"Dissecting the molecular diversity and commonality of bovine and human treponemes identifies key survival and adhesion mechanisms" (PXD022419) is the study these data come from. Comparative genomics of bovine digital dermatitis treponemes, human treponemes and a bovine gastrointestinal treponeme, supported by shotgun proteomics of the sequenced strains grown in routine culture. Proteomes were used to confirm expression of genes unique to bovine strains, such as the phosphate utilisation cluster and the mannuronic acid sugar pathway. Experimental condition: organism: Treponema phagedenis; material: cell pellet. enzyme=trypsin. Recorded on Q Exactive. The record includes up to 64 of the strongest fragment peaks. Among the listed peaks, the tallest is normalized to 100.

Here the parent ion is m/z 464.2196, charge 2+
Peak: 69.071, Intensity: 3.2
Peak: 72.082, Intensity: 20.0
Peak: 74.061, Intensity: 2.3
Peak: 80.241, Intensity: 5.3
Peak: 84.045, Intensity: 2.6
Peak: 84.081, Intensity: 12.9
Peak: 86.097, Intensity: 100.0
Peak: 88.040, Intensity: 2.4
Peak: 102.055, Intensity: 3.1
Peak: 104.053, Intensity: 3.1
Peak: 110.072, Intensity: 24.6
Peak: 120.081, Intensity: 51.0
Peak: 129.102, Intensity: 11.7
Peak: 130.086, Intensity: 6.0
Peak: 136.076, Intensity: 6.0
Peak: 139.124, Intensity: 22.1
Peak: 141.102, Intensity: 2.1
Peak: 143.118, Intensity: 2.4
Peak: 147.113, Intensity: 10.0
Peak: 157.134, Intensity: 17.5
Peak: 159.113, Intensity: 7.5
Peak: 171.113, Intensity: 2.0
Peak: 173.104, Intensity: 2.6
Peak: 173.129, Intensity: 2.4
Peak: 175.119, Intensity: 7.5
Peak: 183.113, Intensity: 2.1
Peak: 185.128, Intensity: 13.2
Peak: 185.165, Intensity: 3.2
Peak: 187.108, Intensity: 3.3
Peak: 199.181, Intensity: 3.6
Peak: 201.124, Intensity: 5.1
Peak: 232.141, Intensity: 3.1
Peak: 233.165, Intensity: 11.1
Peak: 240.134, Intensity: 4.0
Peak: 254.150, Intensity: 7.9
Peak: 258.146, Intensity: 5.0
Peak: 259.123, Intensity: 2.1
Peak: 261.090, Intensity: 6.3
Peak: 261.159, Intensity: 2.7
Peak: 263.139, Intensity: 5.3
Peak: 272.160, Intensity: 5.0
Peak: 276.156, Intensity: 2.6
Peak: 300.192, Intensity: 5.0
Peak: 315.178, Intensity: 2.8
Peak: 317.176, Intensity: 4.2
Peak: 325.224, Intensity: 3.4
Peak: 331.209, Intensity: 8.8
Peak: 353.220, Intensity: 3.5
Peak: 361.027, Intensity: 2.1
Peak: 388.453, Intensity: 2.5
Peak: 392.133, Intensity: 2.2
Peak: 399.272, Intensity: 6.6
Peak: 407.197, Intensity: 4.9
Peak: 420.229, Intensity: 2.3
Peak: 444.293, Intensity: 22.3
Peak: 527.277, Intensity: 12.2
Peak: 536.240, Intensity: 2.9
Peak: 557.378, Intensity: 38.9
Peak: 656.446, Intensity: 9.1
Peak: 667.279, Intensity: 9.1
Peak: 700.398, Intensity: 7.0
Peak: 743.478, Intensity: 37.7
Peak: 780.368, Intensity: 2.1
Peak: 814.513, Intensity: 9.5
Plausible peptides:
#1 FLMEMEK (0.98)
PTMs: none
Elemental formula: C41H66N8O12S2
Theoretical neutral mass: 926.4242 Da
Error: +0.5 ppm
Matched intensity: 40%
Cleavages seen: 6 of 6
Order not fixed by the main ion series: none
Peak identities: 84.045 imm(E-H2O), 84.081 imm(K-NH3), 86.097 imm(L/I), 102.055 imm(E), 104.053 imm(M), 120.081 imm(F), 129.102 y1-H2O, 130.086 y1-NH3, 147.113 y1, 233.165 a2, 258.146 y2-H2O, 261.159 b2, 276.156 y2, 392.133 int. MEM, 407.197 y3, 536.240 y4, 667.279 y5, 780.368 y6
Probably co-isolated: LASVIIVGR (2+, m/z 464.30): 175.119 y1, 185.128 b2, 232.141 y2, 272.160 b3, 331.209 y3, 444.293 y4, 557.378 y5, 656.446 y6, 743.478 y7, 814.513 y8